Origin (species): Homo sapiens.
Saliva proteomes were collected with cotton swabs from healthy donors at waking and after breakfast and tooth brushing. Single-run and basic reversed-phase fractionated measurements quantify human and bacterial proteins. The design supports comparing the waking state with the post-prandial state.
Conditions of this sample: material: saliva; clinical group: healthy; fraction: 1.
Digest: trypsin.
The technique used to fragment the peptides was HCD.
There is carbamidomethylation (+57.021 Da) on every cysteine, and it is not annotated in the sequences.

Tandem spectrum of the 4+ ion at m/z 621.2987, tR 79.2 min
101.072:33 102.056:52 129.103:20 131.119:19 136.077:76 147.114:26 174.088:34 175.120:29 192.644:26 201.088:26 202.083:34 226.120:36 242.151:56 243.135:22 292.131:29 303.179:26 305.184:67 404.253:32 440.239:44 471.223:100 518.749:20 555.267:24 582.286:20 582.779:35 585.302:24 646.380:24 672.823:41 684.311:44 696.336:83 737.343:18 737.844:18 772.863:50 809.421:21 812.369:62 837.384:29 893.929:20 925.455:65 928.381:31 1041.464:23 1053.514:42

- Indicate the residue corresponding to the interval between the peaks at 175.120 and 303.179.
  The distance between the peaks is 128.059, which fits the residue mass of glutamine (Q), 128.059.

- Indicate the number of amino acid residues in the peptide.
  Residues: 20.

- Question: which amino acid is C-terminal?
  Residue: arginine (R).

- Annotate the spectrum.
  101.07 = imm. Q; 102.06 = imm. E; 136.08 = imm. Y; 175.12 = y1; 201.09 = internal-EA; 226.12 = internal-PQ; 242.15 = b2; 243.14 = internal-LE; 292.13 = internal-YQ; 303.18 = y2; 440.24 = y3; 471.22 = b4; 518.75 = y8-NH3++; 555.27 = y4; 582.29 = y9-H2O++; 582.78 = y9-NH3++; 672.82 = y10++; 684.31 = y5; 696.34 = b6; 737.34 = y11++; 737.84 = y11++ isotope; 772.86 = y12++; 809.42 = b7; 812.37 = y6; 837.38 = y13++; 893.93 = y14++; 925.46 = y7; 1053.51 = y8

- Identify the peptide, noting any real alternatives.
  LQNDPQLEAEYQQLQEDHQR
Confidence in the match: 99%

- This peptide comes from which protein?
  Periplakin (PPL, O60437), residues 1060 to 1079.